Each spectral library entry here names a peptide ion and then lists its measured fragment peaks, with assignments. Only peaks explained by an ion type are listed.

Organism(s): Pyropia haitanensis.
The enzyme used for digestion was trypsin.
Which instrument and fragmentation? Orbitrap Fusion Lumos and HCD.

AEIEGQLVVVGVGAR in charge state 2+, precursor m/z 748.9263
	173.09,16 [a2]
	175.12,36 [y1]
	201.09,56 [b2]
	215.14,13 [int(EI-CO)]
	243.13,19 [int(EI)]
	286.15,9 [y3-NH3]
	303.18,11 [y3]
	314.17,22 [b3]
	428.22,8 [int(IEGQ)]
	443.21,9 [b4]
	459.27,34 [y5]
	541.32,8 [y6-NH3]
	558.34,34 [y6]
	657.41,77 [y7]
	756.48,100 [y8]
	869.56,69 [y9]
	997.62,29 [y10]
	1054.64,100 [y11]
	1183.69,65 [y12]
Certainty: very strong

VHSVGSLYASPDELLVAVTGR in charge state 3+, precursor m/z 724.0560
	175.12,15 [y1]
	213.09,23 [int(PD)]
	333.19,24 [y3]
	342.13,29 [int(PDE)]
	432.26,22 [y4]
	455.21,21 [int(PDEL)]
	503.30,64 [y5]
	602.36,100 [y6]
	662.36,29 [b7-H2O]
	680.37,41 [b7]
	715.45,80 [y7]
	828.52,21 [y8]
	843.44,31 [b8]
	896.46,14 [b9-H2O]
	914.46,32 [b9]
	957.58,16 [y9]
	983.50,34 [b10-H2O]
	1001.52,43 [b10]
	1072.60,21 [y10]
	1169.65,82 [y11]
	1256.67,19 [y12]
	1342.64,20 [b13]
	1455.72,15 [b14]
Certainty: very strong

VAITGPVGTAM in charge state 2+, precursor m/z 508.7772
	104.05,16 [imm. M]
	143.12,28 [a2]
	150.06,100 [y1]
	169.13,15 [int(PV-CO)]
	171.11,33 [b2]
	173.09,12 [int(TA)]
	197.13,10 [int(PV)]
	215.14,13 [int(IT)]
	221.10,60 [y2]
	284.20,13 [b3]
	311.17,10 [int(GPVG)]
	361.15,13 [y4-H2O]
	385.24,11 [b4]
	442.27,19 [b5]
	557.27,11 [y6-H2O]
	778.44,20 [b9-H2O]
Certainty: very strong